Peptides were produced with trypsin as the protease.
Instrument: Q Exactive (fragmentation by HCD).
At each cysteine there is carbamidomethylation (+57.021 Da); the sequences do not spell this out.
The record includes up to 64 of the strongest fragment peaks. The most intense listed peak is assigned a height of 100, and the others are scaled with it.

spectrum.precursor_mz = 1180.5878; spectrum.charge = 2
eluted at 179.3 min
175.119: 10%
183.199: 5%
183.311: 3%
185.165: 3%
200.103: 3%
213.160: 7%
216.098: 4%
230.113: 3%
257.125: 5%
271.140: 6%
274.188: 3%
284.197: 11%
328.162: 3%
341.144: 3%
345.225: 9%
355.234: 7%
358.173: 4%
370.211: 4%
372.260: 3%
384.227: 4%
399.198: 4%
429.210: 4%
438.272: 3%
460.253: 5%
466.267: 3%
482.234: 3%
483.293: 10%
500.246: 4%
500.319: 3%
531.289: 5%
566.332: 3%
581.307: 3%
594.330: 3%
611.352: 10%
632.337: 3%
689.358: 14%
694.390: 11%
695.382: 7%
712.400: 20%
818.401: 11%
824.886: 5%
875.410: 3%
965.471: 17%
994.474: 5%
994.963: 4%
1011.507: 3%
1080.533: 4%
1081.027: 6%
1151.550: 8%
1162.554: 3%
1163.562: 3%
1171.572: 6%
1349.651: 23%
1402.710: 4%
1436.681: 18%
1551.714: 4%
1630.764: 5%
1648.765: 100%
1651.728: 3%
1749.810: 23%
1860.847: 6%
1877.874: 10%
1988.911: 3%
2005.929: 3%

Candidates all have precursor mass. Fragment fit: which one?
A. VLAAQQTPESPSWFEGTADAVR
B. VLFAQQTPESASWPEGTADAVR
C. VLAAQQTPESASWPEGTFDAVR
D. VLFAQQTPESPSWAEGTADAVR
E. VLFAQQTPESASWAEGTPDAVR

A. The b and y ion matches total 23 for A, 9 for B, 17 for C, 10 for D and 5 for E.

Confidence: 99%
Fragment annotation: [(175.119, "y1"), (185.165, "a2"), (200.103, "int. AQ"), (213.160, "b2"), (230.113, "int. QT"), (257.125, "int. QQ"), (271.140, "int. AAQ"), (274.188, "y2"), (284.197, "b3"), (328.162, "int. AQQ"), (345.225, "y3"), (355.234, "b4"), (358.173, "int. QQT"), (384.227, "int. LAAQ"), (399.198, "int. AAQQ"), (429.210, "int. AQQT"), (460.253, "y4"), (466.267, "b5-17"), (483.293, "b5"), (531.289, "y5"), (594.330, "b6-17"), (611.352, "b6"), (632.337, "y6"), (689.358, "y7"), (694.390, "b7-18"), (712.400, "b7"), (818.401, "y8"), (824.886, "y15^2+"), (875.410, "y16^2+"), (965.471, "y9"), (994.963, "y18-17^2+"), (1151.550, "y10"), (1171.572, "precursor-18^2+"), (1551.714, "y14"), (1630.764, "y15-18"), (1648.765, "y15"), (1749.810, "y16"), (1860.847, "y17-17"), (1877.874, "y17"), (1988.911, "y18-17"), (2005.929, "y18")]